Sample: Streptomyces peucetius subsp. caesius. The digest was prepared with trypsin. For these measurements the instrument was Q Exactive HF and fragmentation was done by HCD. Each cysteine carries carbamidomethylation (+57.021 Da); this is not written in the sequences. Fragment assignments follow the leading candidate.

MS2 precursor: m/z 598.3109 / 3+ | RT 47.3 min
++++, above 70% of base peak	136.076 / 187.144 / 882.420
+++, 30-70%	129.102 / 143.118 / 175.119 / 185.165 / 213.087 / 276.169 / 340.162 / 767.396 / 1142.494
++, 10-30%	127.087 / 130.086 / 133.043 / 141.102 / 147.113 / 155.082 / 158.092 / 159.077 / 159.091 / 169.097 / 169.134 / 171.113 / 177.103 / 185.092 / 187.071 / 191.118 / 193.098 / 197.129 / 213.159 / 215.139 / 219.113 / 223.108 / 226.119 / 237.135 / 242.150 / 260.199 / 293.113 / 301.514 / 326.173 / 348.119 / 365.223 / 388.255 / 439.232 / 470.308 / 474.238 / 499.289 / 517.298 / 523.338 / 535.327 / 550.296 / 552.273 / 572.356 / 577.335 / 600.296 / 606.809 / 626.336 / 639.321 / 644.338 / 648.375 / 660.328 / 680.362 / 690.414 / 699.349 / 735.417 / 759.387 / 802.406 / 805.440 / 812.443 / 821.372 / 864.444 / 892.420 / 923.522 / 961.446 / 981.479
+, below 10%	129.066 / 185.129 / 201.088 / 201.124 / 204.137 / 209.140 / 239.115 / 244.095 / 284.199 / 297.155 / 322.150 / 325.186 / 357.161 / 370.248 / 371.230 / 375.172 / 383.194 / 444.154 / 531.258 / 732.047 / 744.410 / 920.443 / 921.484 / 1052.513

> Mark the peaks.
147.113 [y1], 260.199 [y2], 388.255 [y3], 517.298 [y4], 680.362 [y5], 767.396 [y6], 882.420 [y7], 981.479 [y8], 1052.513 [y9], 213.159 [b2], 474.238 [b4], 644.338 [b6], 812.443 [b8], 129.102 [y1-H2O], 130.086 [y1-NH3], 370.248 [y3-H2O], 371.230 [y3-NH3], 499.289 [y4-H2O], 626.336 [b6-H2O], 185.165 [a2], 226.119 [int GPA], 325.186 [int GPAV], 357.161 [int CTL-H2O], 375.172 [int CTL], 383.194 [int PAVD], 133.043 [imm. C(cam)], 136.076 [imm. Y]

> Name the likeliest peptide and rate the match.
* IVCTLGPAVDSYEQLK [99%]

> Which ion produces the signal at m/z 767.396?
Ion y6 is the peak at m/z 767.396: the last 6 residues (SYEQLK), charge 1+.

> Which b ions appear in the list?
b2, b4, b6 and b8.

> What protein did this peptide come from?
Pyruvate kinase (pyk, A0ABY6IF33), residues 6 to 21.

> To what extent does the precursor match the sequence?
Theory gives m/z 598.3098; the error is then +1.8 ppm.